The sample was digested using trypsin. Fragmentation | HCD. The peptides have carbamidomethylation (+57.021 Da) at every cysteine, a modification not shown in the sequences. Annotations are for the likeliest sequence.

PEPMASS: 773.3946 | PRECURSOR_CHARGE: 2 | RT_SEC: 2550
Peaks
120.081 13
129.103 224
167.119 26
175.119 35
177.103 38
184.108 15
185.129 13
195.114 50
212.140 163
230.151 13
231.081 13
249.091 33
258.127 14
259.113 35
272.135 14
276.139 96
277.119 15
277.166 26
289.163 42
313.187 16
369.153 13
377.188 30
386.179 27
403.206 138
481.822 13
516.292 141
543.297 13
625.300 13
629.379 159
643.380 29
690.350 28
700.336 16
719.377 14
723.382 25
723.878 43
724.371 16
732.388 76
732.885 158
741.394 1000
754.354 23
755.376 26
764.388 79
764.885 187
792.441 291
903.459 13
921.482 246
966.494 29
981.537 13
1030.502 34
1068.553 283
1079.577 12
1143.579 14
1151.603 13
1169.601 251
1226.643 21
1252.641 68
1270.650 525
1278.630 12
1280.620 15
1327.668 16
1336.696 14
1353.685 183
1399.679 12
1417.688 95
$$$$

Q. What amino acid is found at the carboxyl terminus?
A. Arginine, i.e. R.

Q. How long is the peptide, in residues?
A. 12 amino acid residues.

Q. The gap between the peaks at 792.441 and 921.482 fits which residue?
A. Gap 129.041: glutamate (E), residue mass 129.043.

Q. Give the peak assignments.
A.
  175.12 y1
  289.16 y2
  403.21 y3
  516.29 y4
  629.38 y5
  792.44 y6
  921.48 y7
  1068.55 y8
  1169.60 y9
  1270.65 y10
  1417.69 y11
  276.14 b2
  377.19 b3
  625.30 b5
  754.35 b6
  1030.50 b8
  1143.58 b9
  272.14 y2-NH3
  386.18 y3-NH3
  903.46 y7-H2O
  1151.60 y9-H2O
  1252.64 y10-H2O
  1353.69 y11-CH4SO
  1399.68 y11-H2O
  700.34 y11-H2O++
  212.14 b2-CH4SO
  258.13 b2-H2O
  259.11 b2-NH3
  313.19 b3-CH4SO
  690.35 b6-CH4SO
  966.49 b8-CH4SO
  1079.58 b9-CH4SO
  741.39 parent-CH4SO++
  764.39 parent-H2O++
  764.89 parent-NH3++
  231.08 int(M[+15.9949]T-H2O)
  249.09 int(M[+15.9949]T)
  277.12 int(FE)
  120.08 immonium F

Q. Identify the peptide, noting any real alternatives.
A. KM[+15.9949]TTFEYLINNR
Match probability: 99%

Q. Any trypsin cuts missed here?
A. Cleavage did not occur after K1; the total is 1.

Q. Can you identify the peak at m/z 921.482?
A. m/z 921.482 represents y7, namely the last 7 residues (EYLINNR), charge 1+.